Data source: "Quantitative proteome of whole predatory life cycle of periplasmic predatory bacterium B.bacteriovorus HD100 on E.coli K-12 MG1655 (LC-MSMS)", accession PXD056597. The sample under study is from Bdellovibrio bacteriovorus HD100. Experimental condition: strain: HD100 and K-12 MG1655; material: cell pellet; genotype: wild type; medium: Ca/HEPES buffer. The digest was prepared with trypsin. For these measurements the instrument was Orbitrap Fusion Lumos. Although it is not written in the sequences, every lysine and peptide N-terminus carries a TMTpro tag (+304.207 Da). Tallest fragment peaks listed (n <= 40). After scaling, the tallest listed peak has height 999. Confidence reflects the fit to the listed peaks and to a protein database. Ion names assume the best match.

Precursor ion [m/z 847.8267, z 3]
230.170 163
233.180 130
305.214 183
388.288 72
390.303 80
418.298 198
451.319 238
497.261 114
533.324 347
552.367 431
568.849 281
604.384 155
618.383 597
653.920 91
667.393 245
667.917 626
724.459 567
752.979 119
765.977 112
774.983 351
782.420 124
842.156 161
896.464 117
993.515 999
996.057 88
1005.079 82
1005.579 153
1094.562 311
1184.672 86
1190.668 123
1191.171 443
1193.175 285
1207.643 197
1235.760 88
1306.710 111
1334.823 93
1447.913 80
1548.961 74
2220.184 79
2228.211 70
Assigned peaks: 305.214 [tag ion], 390.303 [a1], 418.298 [b1], 451.319 [y1], 497.261 [y6 2+], 533.324 [b2], 552.367 [y2], 568.849 [b5 2+], 618.383 [b6 2+], 667.393 [y3], 667.917 [b7 2+], 724.459 [b8 2+], 765.977 [b9-H2O 2+], 774.983 [b9 2+], 782.420 [y4], 842.156 [p-NH3 3+], 896.464 [y5], 993.515 [y6], 1005.079 [y13 2+], 1005.579 [y13 2+ 13C], 1094.562 [y7], 1207.643 [y8], 1235.760 [b6], 1306.710 [y9], 1334.823 [b7], 1447.913 [b8], 1548.961 [b9]
Best candidate: IDGNKVVLTPNDDTK [99%]
Modified residues: only the fixed ones
Molecular formula: C93[13C]21H192N22[15N]6O35
Monoisotopic mass: 2540.4632 Da
Mass error: -1.9 ppm
Matched intensity: 79%
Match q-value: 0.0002
From protein: Large ribosomal subunit protein uL6 (rplF, Q6MJ27)
Position in protein: 46-60
Protein's organism: Bdellovibrio bacteriovorus